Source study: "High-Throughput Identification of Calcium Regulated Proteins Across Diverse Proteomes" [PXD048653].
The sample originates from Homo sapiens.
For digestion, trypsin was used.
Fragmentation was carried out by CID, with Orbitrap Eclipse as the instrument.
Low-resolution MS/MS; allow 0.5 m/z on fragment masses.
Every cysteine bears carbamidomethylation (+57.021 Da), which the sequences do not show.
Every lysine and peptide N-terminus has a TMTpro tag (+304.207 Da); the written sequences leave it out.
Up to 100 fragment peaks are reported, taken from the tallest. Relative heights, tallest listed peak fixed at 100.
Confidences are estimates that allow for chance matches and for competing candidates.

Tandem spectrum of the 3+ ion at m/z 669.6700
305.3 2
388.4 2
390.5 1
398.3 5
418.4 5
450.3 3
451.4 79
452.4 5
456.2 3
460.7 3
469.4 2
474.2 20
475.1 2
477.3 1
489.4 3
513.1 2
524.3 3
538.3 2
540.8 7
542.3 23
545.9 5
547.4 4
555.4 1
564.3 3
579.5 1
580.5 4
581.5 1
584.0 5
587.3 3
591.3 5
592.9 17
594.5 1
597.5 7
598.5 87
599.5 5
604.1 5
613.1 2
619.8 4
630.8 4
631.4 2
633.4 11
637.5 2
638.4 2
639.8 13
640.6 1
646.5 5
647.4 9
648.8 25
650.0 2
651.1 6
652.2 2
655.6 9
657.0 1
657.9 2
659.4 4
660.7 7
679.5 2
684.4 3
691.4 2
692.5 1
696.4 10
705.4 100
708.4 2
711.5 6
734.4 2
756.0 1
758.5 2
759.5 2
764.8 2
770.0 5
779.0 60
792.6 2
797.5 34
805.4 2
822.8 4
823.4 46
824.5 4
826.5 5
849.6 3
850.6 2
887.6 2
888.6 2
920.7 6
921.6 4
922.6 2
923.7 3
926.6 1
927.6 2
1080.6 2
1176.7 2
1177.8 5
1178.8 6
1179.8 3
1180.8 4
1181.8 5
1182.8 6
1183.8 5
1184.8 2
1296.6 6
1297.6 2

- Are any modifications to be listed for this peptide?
  Negative.

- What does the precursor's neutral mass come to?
  2005.988 Da; that is (m/z − 1.00728) times 3.

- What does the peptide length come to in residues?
  Its length is 13 residues.

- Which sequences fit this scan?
  GDSSGDPCTDLFK [99%]

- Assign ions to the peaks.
  451.4 -> y1 | 452.4 -> y1 M+1 | 540.8 -> b8++ | 564.3 -> b3 | 580.5 -> y2-H2O | 581.5 -> y2-H2O M+1 | 591.3 -> b9++ | 592.9 -> y7++ | 598.5 -> y2 | 599.5 -> y2 M+1 | 633.4 -> b4-H2O | 639.8 -> b10-H2O++ | 648.8 -> b10++ | 696.4 -> b11-H2O++ | 705.4 -> b11++ | 711.5 -> y3 | 779.0 -> b12++ | 823.4 -> b6 or y12++ | 826.5 -> y4 | 1080.6 -> b8 | 1296.6 -> b10 | 1297.6 -> b10 M+1

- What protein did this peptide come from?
  TP53-regulated inhibitor of apoptosis 1 (TRIAP1, O43715), residues 30 to 42.

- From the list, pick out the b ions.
  b3, b8, b9, b10, b11 and b12.

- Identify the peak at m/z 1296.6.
  The peak at m/z 1296.6 is assigned to b10, which represents the first 10 residues (GDSSGDPCTD), charge 1+.